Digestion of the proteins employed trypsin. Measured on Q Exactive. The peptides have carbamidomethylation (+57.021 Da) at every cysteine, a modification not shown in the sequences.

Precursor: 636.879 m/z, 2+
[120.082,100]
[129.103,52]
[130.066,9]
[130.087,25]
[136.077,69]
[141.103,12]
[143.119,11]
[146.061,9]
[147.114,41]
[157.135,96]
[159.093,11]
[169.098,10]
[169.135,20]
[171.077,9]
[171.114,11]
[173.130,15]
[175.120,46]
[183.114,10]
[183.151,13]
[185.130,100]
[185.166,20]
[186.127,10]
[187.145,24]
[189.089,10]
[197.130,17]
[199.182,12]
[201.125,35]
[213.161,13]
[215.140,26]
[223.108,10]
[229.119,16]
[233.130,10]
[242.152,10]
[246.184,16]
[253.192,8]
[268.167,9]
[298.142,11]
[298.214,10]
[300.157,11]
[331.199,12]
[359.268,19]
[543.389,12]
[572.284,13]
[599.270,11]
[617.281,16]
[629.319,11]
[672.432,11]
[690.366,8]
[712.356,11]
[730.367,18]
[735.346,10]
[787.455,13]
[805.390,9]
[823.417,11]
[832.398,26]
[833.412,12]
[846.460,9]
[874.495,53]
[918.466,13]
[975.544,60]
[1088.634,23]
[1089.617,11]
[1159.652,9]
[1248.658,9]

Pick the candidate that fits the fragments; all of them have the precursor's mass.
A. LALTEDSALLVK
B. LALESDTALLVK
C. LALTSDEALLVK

C.

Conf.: confident
Peaks accounted for: 129.103 is y1-18, 130.087 is y1-17, 147.114 is y1, 157.135 is a2, 185.130 is b2, 246.184 is y2, 298.214 is b3, 359.268 is y3, 543.389 is y5, 672.432 is y6, 712.356 is b7-18, 730.367 is b7, 787.455 is y7, 874.495 is y8, 975.544 is y9, 1088.634 is y10, 1159.652 is y11